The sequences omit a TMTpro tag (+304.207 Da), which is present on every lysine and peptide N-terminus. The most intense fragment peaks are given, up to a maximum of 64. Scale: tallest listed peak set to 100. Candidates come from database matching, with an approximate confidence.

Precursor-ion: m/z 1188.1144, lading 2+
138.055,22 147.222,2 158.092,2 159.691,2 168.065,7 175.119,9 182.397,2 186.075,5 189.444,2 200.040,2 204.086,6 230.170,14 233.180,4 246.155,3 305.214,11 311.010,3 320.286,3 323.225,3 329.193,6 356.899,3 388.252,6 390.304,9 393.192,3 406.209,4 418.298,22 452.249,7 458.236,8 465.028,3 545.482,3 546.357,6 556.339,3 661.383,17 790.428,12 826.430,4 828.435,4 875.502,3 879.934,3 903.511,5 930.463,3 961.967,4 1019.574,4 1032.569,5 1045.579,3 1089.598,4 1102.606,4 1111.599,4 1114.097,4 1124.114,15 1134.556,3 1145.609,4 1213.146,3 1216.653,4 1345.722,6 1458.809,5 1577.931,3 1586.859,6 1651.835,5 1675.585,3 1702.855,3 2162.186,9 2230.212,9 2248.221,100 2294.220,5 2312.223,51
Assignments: 158.092 = y1-NH3, 175.119 = y1, 246.155 = y2, 305.214 = intact tag, 329.193 = y3-CH4SO, 390.304 = a1, 393.192 = y3, 418.298 = b1, 458.236 = y4-CH4SO, 546.357 = b2, 661.383 = b3, 790.428 = b4, 903.511 = b5, 1019.574 = y6-CH4SO, 1145.609 = b7
Likeliest peptide: LQDEIQNM[Oxidation]KEEM[Oxidation]AR (very strong)
PTMs: oxidation on M8 and oxidation on M12
Elemental formula: C86[13C]14H169N23[15N]4O34S2
Theoretical neutral mass: 2374.2118 Da
Share of listed intensity explained: 24%
Protein match: Vimentin (Vim, P20152)
Position in protein: 365-378
Species: Mus musculus
Order taken from the database: Q6-N7, M8-E11

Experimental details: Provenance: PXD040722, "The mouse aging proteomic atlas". The sample is from Mus musculus. Conditions of this sample: strain: C57BL/6J; genotype: wild type; mixed in run: ages 6, 15, 24 and 30 months. enzyme=trypsin. Source instrument: Orbitrap Fusion Lumos.